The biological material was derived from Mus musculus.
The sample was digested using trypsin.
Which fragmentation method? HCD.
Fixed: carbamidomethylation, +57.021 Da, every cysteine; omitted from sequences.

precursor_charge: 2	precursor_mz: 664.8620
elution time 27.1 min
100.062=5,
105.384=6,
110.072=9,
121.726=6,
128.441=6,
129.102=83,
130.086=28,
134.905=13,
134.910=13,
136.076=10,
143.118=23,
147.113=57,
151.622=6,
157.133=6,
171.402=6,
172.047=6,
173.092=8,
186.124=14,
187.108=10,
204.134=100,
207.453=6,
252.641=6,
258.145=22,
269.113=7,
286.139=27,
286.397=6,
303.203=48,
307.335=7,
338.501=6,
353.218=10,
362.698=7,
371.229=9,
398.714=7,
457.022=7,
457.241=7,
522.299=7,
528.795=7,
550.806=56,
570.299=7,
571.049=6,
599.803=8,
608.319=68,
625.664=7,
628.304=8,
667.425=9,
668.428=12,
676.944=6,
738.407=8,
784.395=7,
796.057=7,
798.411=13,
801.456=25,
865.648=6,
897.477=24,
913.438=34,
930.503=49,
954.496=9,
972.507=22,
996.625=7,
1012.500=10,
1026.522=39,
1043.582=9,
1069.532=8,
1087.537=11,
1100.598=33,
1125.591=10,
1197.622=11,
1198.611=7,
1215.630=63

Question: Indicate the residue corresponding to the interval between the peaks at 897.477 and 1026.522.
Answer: The gap is 129.045, which matches glutamate (E), residue mass 129.043.

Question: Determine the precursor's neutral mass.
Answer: The expression (m/z − 1.00728) × 2 evaluates to 1327.709 Da.

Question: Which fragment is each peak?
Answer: y1 = 147.113, y2 = 204.134, y3 = 303.203, y7 = 801.456, y8 = 930.503, y9 = 1043.582, y9++ = 522.299, y10 = 1100.598, y10++ = 550.806, y11 = 1215.630, y11++ = 608.319, b3 = 286.139, b7 = 798.411, b8 = 897.477, b9 = 1026.522, b10 = 1125.591, y1-H2O = 129.102, y1-NH3 = 130.086, y2-H2O = 186.124, y2-NH3 = 187.108, y8-NH3++ = 457.241, y11-H2O = 1197.622, y11-NH3 = 1198.611, y11-NH3++ = 599.803, b3-NH3 = 269.113, a3 = 258.145

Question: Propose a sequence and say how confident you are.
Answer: IN(+0.98)GLENRVEVGK (0.99)

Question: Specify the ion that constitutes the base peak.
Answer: The ion y2 gives the peak at m/z 204.134; it corresponds to the last 2 residues (GK), charge 1+.

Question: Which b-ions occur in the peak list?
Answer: b3, b7, b8, b9 and b10.